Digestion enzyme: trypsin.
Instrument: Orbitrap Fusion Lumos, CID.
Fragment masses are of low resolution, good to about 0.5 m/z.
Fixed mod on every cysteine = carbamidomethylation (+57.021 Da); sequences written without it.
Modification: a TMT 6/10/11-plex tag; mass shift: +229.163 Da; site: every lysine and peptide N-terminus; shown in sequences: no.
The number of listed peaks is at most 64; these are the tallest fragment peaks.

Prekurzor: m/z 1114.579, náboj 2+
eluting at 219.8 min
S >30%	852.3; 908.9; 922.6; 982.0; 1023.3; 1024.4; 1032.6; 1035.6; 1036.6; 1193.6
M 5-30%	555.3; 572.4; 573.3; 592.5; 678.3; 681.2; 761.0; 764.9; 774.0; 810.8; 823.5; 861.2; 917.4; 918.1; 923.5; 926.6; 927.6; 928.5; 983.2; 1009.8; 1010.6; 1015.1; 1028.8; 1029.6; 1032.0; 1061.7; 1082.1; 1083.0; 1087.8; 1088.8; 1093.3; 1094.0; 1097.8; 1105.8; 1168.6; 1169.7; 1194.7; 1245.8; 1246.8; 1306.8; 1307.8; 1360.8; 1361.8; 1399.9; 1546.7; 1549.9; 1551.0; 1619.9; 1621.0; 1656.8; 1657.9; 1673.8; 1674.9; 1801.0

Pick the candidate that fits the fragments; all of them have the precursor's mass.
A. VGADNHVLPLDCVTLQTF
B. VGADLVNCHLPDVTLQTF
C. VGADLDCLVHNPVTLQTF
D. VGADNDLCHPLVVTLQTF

A = VGADNHVLPLDCVTLQTF.

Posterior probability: 0.99
Marked peaks: b8 1035.6, b16^2 982.0, b8 iso1 1036.6, y10 1193.6, b7 922.6, b14^2 861.2, y10 iso1 1194.7, b11 iso1 1361.8, b11 1360.8, b7 iso1 923.5, b11^2 681.2, b6 823.5, parent-18^2 1105.8, b13^2 810.8, b10 1245.8, b12^2 761.0, y11 1306.8, b4 572.4, b13 1619.9, y14 iso1 1657.9, y5-17 592.5, b10 iso1 1246.8, y14 1656.8